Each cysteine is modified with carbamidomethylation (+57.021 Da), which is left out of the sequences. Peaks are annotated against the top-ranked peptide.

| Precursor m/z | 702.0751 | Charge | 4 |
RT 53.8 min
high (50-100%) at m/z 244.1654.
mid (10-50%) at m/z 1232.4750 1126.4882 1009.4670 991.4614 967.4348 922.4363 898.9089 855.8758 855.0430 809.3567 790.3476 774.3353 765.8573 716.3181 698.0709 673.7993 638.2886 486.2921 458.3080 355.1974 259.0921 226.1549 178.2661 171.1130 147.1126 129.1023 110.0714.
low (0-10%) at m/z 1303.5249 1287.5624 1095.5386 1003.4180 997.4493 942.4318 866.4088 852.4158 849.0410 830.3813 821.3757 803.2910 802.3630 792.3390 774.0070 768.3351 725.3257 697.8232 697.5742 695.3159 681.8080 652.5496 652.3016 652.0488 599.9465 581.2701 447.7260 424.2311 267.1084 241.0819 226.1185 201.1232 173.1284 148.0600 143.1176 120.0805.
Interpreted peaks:
m/z 147.1126: y1
m/z 244.1654: y2
m/z 486.2921: y4
m/z 852.4158: y8
m/z 967.4348: y9
m/z 1095.5386: y10
m/z 765.8573: y14++
m/z 830.3813: y15++
m/z 898.9089: y16++
m/z 942.4318: y17++
m/z 652.0488: y23++++
m/z 673.7993: y24++++
m/z 201.1232: b2
m/z 581.2701: b5
m/z 695.3159: b6
m/z 809.3567: b7
m/z 922.4363: b8
m/z 1009.4670: b9
m/z 638.2886: b11++
m/z 681.8080: b12++
m/z 725.3257: b13++
m/z 855.8758: b15++
m/z 774.0070: b21+++
m/z 129.1023: y1-H2O
m/z 226.1549: y2-H2O
m/z 355.1974: y3-H2O
m/z 821.3757: y15-H2O++
m/z 792.3390: b7-NH3
m/z 991.4614: b9-H2O
m/z 716.3181: b13-H2O++
m/z 790.3476: b14-NH3++
m/z 173.1284: a2
m/z 697.5742: prec-H2O++++
m/z 697.8232: prec-NH3++++
m/z 267.1084: internal HE
m/z 110.0714: imm. H
m/z 120.0805: imm. F
m/z 652.3016: y23++++ M+1
m/z 652.5496: y23++++ M+2
m/z 698.0709: prec-NH3++++ M+1
m/z 774.3353: b21+++ M+1
Proposed peptide: LSNHENNLSHESSFNKDD(-18.01)GPDLEPK, unlikely, 35% / LSNHENNLSHESSFNKDDGPD(-18.01)LEPK, unlikely, 35% / LSNHENNLSHESSFNKDDGPDLE(-18.01)PK, unlikely, 10%
Same sequence; the site is what is uncertain.
Source protein: Shugoshin (SGO1, Q08490)
Protein positions: 161-185
Organism: Saccharomyces cerevisiae
Measured neutral mass: 2804.271 Da

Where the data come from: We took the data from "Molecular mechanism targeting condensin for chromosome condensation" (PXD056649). The sample comes from Saccharomyces cerevisiae. Recorded for this sample: material: recombinant full-length Sgo1 with condensin holo-complex; treatment: BS3 crosslinking; extract: gel band, GluC then trypsin digest. Proteins were subjected to digestion with trypsin. For these measurements the instrument was Orbitrap Fusion Lumos.